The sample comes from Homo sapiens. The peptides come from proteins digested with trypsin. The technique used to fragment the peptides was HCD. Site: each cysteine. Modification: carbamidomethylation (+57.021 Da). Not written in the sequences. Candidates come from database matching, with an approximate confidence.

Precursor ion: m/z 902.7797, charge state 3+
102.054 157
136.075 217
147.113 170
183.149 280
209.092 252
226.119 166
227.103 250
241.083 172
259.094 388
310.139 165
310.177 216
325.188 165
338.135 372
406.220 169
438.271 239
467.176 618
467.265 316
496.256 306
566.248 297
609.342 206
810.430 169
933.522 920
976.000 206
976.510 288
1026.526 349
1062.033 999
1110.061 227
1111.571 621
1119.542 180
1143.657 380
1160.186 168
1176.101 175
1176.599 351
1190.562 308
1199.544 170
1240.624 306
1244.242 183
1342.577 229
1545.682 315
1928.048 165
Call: EPEEVATCVGRN[Deamidated]GYPIPQVIWYK
How sure: confident, 99%
Formula: C123H184N30O37S | Precursor mass error: +0.5 ppm | Intensity explained: 82% | Backbone bonds with an ion: 12 of 22 | Precursor neutral mass: 2705.317 Da
Ions assigned:
| m/z | ion |
|---|---|
| 102.054 | a(1) |
| 136.075 | imm. Y |
| 147.113 | y(1) |
| 209.092 | b(2)-H2O |
| 226.119 | internal PQ |
| 227.103 | b(2) |
| 241.083 | internal EE-H2O |
| 259.094 | internal EE |
| 310.177 | y(2) |
| 325.188 | internal PQV |
| 338.135 | b(3)-H2O |
| 438.271 | internal IPQV |
| 467.176 | b(4)-H2O |
| 467.265 | y(7)²⁺ |
| 496.256 | y(3) |
| 566.248 | b(5)-H2O |
| 609.342 | y(4) |
| 933.522 | y(7) |
| 976.000 | y(16)²⁺ |
| 976.510 | y(16)²⁺ isotope |
| 1026.526 | y(17)²⁺ |
| 1062.033 | y(18)²⁺ |
| 1111.571 | y(19)²⁺ |
| 1143.657 | y(9) |
| 1176.101 | y(20)²⁺ |
| 1176.599 | y(20)²⁺ isotope |
| 1190.562 | b(21)-NH3²⁺ |
| 1240.624 | y(21)²⁺ |
| 1545.682 | b(14)-H2O |